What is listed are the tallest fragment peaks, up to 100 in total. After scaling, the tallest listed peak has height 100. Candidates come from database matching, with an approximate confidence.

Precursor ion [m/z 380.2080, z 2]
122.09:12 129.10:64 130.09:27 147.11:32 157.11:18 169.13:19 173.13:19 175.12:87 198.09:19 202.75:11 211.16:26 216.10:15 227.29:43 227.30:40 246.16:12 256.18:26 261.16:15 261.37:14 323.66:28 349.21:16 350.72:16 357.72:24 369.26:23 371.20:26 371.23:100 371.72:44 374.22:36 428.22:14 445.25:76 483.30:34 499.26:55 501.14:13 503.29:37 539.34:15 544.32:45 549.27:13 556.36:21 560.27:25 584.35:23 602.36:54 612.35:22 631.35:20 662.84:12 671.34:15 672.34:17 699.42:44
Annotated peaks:
ion	m/z
y1	175.12
y2	246.16
y3	374.22
y4	445.25
y5	544.32
y6	631.35
b2	216.10
y1-H2O	157.11
y4-NH3	428.22
b2-H2O	198.09
Candidate: QSVAQAR, 0.99
Calculated monoisotopic mass: 758.4035 Da
Explained intensity: 25%

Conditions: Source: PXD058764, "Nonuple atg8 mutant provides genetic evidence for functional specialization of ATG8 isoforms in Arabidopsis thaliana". Sample origin: Arabidopsis thaliana. Conditions of this sample: strain: Col-0; material: seedlings, 7-day-old; extract: streptavidin pull-down of biotinylated proteins, on-bead trypsin digest. Cleaved with trypsin. MS instrument: Orbitrap Exploris 480 | fragmentation: HCD.